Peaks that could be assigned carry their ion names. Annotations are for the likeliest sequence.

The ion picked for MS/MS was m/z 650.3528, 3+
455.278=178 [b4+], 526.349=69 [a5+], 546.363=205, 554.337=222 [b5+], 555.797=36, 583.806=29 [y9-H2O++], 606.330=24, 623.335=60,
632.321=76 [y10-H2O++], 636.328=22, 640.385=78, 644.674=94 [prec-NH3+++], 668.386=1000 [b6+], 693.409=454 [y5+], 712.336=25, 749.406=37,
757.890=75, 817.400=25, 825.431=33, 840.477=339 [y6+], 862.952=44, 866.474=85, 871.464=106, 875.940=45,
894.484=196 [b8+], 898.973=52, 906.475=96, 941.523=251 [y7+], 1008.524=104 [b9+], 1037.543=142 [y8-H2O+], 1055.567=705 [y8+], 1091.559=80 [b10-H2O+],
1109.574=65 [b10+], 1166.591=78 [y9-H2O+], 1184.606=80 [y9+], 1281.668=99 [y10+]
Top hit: RQAVVNPENTFFSVK(+57.02)R
Chance of being right: 70%
Measured neutral mass: 1948.037 Da

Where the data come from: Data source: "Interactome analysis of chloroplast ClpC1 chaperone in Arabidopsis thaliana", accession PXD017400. Organism(s): Arabidopsis thaliana. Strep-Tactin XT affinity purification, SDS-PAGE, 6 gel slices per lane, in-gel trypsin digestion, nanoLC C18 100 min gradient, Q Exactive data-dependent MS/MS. Conditions of this sample: material: rosette leaf, StrepTactin affinity eluate. Enzyme used for proteolysis: trypsin. Instrument for these spectra: Q Exactive.